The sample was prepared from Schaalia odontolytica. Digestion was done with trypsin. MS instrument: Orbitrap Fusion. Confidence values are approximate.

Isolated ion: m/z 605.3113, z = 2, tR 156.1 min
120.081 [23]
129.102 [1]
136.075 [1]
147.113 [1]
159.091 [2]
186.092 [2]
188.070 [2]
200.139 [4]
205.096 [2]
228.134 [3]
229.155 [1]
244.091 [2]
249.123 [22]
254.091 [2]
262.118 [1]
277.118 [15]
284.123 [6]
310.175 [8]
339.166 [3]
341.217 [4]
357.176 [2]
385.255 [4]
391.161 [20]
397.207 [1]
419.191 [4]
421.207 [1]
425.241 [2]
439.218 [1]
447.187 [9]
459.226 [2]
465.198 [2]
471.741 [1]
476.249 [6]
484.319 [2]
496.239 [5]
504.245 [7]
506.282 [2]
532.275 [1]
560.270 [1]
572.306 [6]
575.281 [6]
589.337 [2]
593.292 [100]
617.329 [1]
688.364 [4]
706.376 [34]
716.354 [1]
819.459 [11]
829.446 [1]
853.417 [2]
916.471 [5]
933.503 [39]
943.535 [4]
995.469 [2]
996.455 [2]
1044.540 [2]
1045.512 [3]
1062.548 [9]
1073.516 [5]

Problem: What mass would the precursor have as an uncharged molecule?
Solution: 1208.608 Da, found by subtracting 1.00728 from the m/z and multiplying the difference by 2.

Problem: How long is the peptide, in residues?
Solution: Peptide length = 10 residues.

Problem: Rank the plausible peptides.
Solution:
1. FENLLPGEYK | 0.99

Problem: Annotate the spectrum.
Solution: y1 (147.113) | y2 (310.175) | y3 (439.218) | y4 (496.239) | y5 (593.292) | y6 (706.376) | y7 (819.459) | y8 (933.503) | y9 (1062.548) | b2 (277.118) | b3 (391.161) | b4 (504.245) | b5 (617.329) | y1-H2O (129.102) | y3-H2O (421.207) | y5-H2O (575.281) | y6-H2O (688.364) | y8-NH3 (916.471) | y9-H2O (1044.540) | a2 (249.123) | a4 (476.249) | a5 (589.337) | int(NL-CO) (200.139) | int(NL) (228.134) | int(EN) (244.091) | int(PGE) (284.123) | int(ENL-H2O) (339.166) | int(NLL) (341.217) | int(ENL) (357.176) | int(LPGE) (397.207) | int(PGEY) (447.187) | imm. F (120.081) | imm. Y (136.075)

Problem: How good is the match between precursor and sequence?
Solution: The expected m/z is 605.3111, making the error +0.3 ppm.

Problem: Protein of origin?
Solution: Collagen-binding protein (APY09_01955, A0A0V8RYL5), residues 1987 to 1996; it is shared, with other genes numbering 3.